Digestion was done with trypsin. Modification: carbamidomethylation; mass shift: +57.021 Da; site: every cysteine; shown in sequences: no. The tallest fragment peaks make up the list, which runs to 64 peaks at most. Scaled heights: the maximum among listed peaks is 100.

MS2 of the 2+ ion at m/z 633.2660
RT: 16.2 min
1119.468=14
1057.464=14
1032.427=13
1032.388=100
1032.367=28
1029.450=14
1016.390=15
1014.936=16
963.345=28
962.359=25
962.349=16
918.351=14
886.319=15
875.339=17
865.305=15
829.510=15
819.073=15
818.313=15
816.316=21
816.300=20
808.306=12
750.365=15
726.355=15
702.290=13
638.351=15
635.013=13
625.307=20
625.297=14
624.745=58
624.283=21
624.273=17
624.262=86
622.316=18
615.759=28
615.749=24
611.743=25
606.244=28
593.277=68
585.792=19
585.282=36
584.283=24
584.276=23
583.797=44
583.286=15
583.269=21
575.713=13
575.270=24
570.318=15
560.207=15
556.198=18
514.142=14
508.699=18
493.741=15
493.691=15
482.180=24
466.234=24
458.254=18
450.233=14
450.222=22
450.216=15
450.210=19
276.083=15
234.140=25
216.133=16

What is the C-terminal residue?
Lysine, K.

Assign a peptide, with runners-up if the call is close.
RFPGY[Phospho]DSESK
Certainty: 99%

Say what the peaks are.
y(2)-H2O	216.133
y(2)	234.140
y(4)	450.222
b(4)	458.254
b(9)++	560.207
parent-H3PO4++	584.276
parent-H2O++	624.262
parent-NH3++	624.745
b(6)	816.300
y(7)	865.305
b(7)-NH3	886.319
y(8)	962.349
b(8)	1032.388

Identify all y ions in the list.
y2, y4, y7 and y8.

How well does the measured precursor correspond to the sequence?
The m/z should be 633.2635 in theory, so the error is +3.9 ppm.